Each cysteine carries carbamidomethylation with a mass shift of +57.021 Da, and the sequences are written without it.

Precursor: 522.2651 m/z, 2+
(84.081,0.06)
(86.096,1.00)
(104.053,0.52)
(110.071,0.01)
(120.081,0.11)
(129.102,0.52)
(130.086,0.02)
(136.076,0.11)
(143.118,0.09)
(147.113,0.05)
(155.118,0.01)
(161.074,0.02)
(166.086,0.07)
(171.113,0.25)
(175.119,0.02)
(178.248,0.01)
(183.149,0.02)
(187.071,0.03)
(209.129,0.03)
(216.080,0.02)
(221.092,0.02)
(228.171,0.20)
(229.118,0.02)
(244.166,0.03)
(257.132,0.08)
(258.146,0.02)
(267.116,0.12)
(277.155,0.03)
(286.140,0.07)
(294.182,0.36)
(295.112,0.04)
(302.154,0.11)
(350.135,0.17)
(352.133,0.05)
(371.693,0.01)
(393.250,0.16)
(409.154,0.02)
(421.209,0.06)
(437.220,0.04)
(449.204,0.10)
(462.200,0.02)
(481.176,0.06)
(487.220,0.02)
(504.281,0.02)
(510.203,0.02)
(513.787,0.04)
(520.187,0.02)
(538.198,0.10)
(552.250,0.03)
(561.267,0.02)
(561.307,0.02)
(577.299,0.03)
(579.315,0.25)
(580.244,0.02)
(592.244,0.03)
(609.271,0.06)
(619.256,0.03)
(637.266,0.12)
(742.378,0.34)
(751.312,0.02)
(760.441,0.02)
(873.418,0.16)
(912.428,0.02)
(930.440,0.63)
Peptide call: IGMYGEVKF (99%)
Molecular formula: C49H74N10O13S; Precursor mass error: -0.1 ppm; Neutral mass: 1042.516 Da
Annotated peaks:
84.081,immonium K-NH3
86.096,immonium L/I
104.053,immonium M
120.081,immonium F
136.076,immonium Y
143.118,a2
166.086,y1
171.113,b2
187.071,internal GE
221.092,internal YG
228.171,internal VK
229.118,internal EV
267.116,internal MY-CO
277.155,y2-NH3
286.140,internal GEV
294.182,y2
295.112,internal MY
302.154,b3
350.135,internal YGE
352.133,internal GMY
371.693,y6²⁺
393.250,y3
409.154,internal GMYG
449.204,internal YGEV
481.176,internal MYGE
504.281,y4-H2O
561.307,y5-H2O
579.315,y5
742.378,y6
873.418,y7
912.428,y8-H2O
930.440,y8

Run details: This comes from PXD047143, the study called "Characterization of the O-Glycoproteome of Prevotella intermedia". Species of origin: Prevotella intermedia ATCC 25611 = DSM 20706. Sample conditions: strain: ATCC 25611. Digestion protease: trypsin. For these measurements the instrument was Orbitrap Fusion Lumos.